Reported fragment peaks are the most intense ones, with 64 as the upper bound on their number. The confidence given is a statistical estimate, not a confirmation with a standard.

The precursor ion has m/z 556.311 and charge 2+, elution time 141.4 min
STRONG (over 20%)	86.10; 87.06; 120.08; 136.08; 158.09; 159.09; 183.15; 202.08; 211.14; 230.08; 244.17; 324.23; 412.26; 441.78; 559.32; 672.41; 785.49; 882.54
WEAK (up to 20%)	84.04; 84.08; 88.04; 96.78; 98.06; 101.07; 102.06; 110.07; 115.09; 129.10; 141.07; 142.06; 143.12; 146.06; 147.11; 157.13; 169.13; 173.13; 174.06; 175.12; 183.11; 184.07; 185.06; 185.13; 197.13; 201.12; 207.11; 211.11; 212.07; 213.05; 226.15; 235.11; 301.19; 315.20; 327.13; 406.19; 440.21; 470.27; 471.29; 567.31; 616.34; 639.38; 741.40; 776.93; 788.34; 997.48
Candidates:
#1 (+57.02)-GDPLLFPAPK (0.45)
#2 GD(+57.02)PLLFPAPK (0.20)
Localization is not certain.
Precursor neutral mass: 1110.607 Da
Peak identities for the leading candidate:
84.08	imm. K-NH3
86.10	imm. L/I
87.06	a1
88.04	imm. D
120.08	imm. F
129.10	y1-H2O
147.11	y1
183.15	int PL-CO
202.08	a2
211.14	int PL
212.07	b2-H2O
226.15	y2-H2O
230.08	b2
244.17	y2
315.20	y3
324.23	int PLL
327.13	b3
412.26	y4
440.21	b4
441.78	y8(2+)
471.29	int PLLF
559.32	y5
639.38	int PLLFPA
672.41	y6
785.49	y7
882.54	y8

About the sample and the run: Proteolysis was carried out with trypsin. Precursors were fragmented using HCD; instrument: Q Exactive.